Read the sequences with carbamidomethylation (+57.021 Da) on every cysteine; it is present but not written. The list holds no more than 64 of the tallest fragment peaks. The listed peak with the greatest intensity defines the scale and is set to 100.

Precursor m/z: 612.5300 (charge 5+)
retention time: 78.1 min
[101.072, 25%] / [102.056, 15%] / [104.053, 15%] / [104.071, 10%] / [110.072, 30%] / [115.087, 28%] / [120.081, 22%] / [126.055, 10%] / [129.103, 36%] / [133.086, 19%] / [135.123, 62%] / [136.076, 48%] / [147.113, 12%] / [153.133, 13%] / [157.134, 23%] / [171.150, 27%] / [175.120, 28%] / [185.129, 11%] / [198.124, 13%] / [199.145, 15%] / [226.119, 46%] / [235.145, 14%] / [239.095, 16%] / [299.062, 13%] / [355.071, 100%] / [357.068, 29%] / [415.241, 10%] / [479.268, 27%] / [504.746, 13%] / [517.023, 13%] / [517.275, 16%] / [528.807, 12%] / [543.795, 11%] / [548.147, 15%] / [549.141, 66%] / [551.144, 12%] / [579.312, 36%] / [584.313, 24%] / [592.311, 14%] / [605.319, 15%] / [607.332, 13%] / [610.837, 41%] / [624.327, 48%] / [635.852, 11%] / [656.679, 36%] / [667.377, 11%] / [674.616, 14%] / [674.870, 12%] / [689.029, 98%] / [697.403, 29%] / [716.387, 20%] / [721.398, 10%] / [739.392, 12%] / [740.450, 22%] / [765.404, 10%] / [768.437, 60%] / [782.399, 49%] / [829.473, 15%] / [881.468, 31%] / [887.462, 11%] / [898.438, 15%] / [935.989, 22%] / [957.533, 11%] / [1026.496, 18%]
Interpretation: RGAEGILAPQPPPPQQHQERPGAAAIGSAR at M+1
Estimated confidence: 90%
Modified residues: none; Explained intensity: 31%; Source protein: Ataxin-2-like protein (ATXN2L, Q8WWM7); Neutral mass: 3057.614 Da (M+1 peak)
Peak assignments:
101.072,immonium Q
102.056,immonium E
110.072,immonium H
175.120,y1
226.119,PGA internal
517.275,PQPPP internal
584.313,b6
624.327,y18³⁺
656.679,y19³⁺
689.029,y20³⁺
697.403,b7
768.437,b8
887.462,y17²⁺
935.989,y18²⁺

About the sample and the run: The sample comes from Homo sapiens. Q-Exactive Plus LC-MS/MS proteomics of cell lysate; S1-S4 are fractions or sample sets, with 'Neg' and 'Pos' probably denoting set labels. The proteins had been digested by trypsin. MS2 fragmentation method: HCD.